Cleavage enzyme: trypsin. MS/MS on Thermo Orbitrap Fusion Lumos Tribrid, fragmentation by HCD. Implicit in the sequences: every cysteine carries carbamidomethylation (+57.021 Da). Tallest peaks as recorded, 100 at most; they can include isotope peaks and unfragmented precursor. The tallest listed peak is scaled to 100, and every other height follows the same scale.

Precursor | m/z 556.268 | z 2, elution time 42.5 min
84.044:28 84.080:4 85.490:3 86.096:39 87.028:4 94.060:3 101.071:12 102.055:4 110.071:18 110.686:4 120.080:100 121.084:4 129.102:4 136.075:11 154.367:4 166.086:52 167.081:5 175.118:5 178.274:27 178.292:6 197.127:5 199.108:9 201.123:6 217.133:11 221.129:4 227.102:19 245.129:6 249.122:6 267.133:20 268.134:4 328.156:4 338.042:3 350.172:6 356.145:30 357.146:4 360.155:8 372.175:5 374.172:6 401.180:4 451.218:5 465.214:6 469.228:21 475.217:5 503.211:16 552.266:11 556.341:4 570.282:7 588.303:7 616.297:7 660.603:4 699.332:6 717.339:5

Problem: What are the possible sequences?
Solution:
1) FPEELTQTF	99%

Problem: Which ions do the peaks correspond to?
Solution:
120.08,imm. F
166.09,y1
86.10,imm. L/I
356.15,internal PEE
84.04,imm. E-18
469.23,internal PEEL
267.13,y2
227.10,internal PE
503.21,b4
101.07,imm. Q
217.13,a2
199.11,internal PE-28
588.30,a5
616.30,b5
699.33,b6-18
245.13,b2
249.12,y2-18
374.17,b3
475.22,a4
372.18,internal EEL
717.34,b6
357.15,internal PEE iso1
102.06,imm. E
268.13,y2 iso1
121.08,imm. F iso1

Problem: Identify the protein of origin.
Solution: Elongation factor 1-gamma (EEF1G, P26641), residues 328 to 336.

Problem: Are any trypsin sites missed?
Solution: None present.

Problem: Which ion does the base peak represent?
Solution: For m/z 120.080, the assignment is imm. F: the immonium ion of phenylalanine.